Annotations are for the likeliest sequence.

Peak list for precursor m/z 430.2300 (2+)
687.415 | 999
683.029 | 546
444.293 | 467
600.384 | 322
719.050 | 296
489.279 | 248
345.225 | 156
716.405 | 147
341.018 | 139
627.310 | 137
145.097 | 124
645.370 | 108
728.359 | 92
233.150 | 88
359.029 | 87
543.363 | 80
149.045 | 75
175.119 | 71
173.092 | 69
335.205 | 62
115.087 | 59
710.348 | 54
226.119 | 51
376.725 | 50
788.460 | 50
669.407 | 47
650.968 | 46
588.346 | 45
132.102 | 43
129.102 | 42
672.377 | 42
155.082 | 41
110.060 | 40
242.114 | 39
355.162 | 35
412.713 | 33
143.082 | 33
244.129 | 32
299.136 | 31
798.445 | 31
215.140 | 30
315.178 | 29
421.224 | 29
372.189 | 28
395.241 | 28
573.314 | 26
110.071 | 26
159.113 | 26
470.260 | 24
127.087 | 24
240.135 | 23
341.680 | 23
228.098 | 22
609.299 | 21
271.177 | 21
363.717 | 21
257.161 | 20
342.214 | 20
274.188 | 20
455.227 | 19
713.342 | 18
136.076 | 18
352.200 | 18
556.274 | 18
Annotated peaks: 132.102 = y(1) +L, 233.150 = y(2) +T, 372.189 = b(3) +KEN, 556.274 = b(5) +PS, 627.310 = b(6) +A, 728.359 = b(7) +T, 215.140 = y(2)-H2O, 470.260 = y(5)-H2O, 713.342 = y(7)-H2O, 240.135 = b(2)-H2O, 355.162 = b(3)-NH3, 226.119 = b(4)-H2O 2+, 609.299 = b(6)-H2O, 710.348 = b(7)-H2O, 421.224 = parent-H2O 2+
Likeliest peptide: KENPSATL, 0.85; alternatively something else, 0.15
PTMs: none; Elemental formula: C36H62N10O14; Calculated monoisotopic mass: 858.4447 Da; Mass error: +0.9 ppm; Share of listed intensity explained: 12%; Protein's organism: Homo sapiens; Residues whose order the peaks leave open: K1-N3, P4-S5
Another precursor seems to contribute: ATSGVVAVR, 2+, precursor 430.25. Ions: 173.092 = b(2), 175.119 = y(1), 274.188 = y(2), 345.225 = y(3), 444.293 = y(4), 543.363 = y(5), 600.384 = y(6), 687.415 = y(7), 788.460 = y(8)

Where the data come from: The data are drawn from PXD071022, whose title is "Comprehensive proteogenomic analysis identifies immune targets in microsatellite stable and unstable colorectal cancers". The sample analysed here came from Homo sapiens. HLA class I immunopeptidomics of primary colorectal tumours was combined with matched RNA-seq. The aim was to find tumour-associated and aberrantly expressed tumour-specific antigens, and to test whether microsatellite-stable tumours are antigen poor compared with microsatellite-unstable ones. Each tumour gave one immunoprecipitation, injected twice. Sample conditions: material: primary tumor tissue (colon); clinical group: colorectal adenocarcinoma; extract: HLA class I peptides (W6/32 immunoprecipitation). Keep in mind that nobody digested this sample with a protease before measuring it. The instrument in this experiment was Orbitrap Ascend.